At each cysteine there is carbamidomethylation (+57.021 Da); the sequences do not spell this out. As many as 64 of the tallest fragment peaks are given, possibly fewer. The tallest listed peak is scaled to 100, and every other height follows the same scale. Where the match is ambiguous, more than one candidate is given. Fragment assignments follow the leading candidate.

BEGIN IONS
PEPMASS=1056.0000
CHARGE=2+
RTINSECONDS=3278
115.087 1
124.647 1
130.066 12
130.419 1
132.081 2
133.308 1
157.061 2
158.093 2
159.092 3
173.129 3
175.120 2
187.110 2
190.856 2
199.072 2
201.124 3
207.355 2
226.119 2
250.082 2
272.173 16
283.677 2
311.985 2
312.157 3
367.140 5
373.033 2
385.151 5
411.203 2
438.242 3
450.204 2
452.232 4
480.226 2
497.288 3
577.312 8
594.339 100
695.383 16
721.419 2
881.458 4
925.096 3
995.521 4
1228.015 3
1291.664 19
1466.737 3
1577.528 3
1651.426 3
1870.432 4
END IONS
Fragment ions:
- 158.09: y1-NH3
- 159.09: immonium W
- 173.13: internal SL-CO
- 175.12: y1
- 201.12: internal SL
- 226.12: internal PQ
- 272.17: y2
- 385.15: b3-H2O
- 411.20: internal PAQN
- 497.29: y4
- 577.31: y5-NH3
- 594.34: y5
- 695.38: y6
- 881.46: y7
- 995.52: y8
- 1291.66: y11
Likeliest peptide: EWSLESSPAQNWTPPQPR via the M+1 peak, fairly high, 85%; alternatively another sequence or form, very low, 15%
Mods: none; Calculated mass: 2108.9916 Da; Share of listed intensity explained: 72%; Cleavages seen: 8 of 17; Protein: ADP-ribosylation factor GTPase-activating protein 1 (ARFGAP1, Q8N6T3); Organism: Homo sapiens; Observed mass: 2109.985 Da (M+1 peak); Order taken from the database: E1-S7, P8-Q10, P15-Q16

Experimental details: In terms of species, the sample is from Homo sapiens. The proteins were cleaved with trypsin. Fragmented using HCD.